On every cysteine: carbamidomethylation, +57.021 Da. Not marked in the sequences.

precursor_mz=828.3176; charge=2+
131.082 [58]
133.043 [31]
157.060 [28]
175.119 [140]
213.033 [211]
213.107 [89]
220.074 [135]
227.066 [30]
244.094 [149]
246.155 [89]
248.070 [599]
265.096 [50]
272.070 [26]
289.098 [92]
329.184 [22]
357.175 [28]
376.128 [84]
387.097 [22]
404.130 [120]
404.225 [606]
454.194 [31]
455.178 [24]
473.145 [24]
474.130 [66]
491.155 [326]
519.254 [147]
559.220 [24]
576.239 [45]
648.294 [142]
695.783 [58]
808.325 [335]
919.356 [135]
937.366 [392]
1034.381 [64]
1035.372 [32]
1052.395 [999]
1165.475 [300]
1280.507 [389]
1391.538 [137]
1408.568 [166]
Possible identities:
* SCQDIDECEDGTAR 99%
Mods: only the fixed ones; Elemental formula: C61H98N20O30S2; Monoisotopic mass: 1654.6199 Da; Bond coverage: 11 of 13; From protein: EGF-like domain-containing protein (DPMN_004896, A0A9D4MSG1); Residues: 594-607; Neutral mass: 1654.621 Da
Ions assigned: 133.043 -> C(cam) immonium; 175.119 -> y1+; 220.074 -> a2+; 244.094 -> internal QD; 246.155 -> y2+; 248.070 -> b2+; 289.098 -> internal CQ; 357.175 -> internal QDI; 376.128 -> b3+; 404.225 -> y4+; 473.145 -> b4-H2O+; 474.130 -> b4-NH3+; 491.155 -> b4+; 519.254 -> y5+; 648.294 -> y6+; 695.783 -> y12-H2O++; 808.325 -> y7+; 919.356 -> y8-H2O+; 937.366 -> y8+; 1034.381 -> y9-H2O+; 1035.372 -> y9-NH3+; 1052.395 -> y9+; 1165.475 -> y10+; 1280.507 -> y11+; 1391.538 -> y12-NH3+; 1408.568 -> y12+

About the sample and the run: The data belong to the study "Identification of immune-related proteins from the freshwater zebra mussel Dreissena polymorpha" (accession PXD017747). Organism of origin: Dreissena polymorpha. Proteins were subjected to digestion with trypsin. For these measurements the instrument was Q Exactive HF.